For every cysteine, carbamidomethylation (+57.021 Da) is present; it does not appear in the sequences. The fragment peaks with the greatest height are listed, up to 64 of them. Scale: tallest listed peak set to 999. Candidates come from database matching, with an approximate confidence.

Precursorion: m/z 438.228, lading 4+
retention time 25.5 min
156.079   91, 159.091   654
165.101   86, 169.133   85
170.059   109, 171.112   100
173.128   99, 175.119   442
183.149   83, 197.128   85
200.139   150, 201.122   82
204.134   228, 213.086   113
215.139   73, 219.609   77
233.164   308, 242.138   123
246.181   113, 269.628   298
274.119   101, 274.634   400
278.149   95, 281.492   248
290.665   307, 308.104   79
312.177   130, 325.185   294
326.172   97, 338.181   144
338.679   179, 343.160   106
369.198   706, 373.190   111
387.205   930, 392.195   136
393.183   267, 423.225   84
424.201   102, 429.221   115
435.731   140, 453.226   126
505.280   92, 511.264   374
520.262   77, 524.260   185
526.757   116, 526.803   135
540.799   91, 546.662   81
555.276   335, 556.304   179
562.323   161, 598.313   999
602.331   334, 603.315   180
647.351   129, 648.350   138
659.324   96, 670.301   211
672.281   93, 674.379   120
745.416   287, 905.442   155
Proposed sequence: SRFERPPPLDWGHR
Est. probability: 99%
Alternatives: none
Mods: none
Molecular formula: C79H116N26O20
Backbone bonds with an ion: 9 of 13
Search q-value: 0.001
Fragment annotation: 175.119 [y1], 312.177 [y2], 369.198 [y3], 555.276 [y4], 670.301 [y5], 392.195 [y6++], 338.679 [b5++], 387.205 [b6++], 435.731 [b7++], 540.799 [b9++], 598.313 [b10++], 269.628 [y4-NH3++], 659.324 [b5-NH3], 326.172 [internal-PLD], 423.225 [internal-PPLD], 159.091 [immonium W]

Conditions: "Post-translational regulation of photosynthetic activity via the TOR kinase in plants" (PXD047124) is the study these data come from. Taxonomy: Nicotiana benthamiana. Conditions of this sample: material: leaf; treatment: AZD-8055 (TOR inhibitor); dose: 10 µM. Proteolysis was carried out with trypsin. Spectra were recorded on Q Exactive using HCD fragmentation.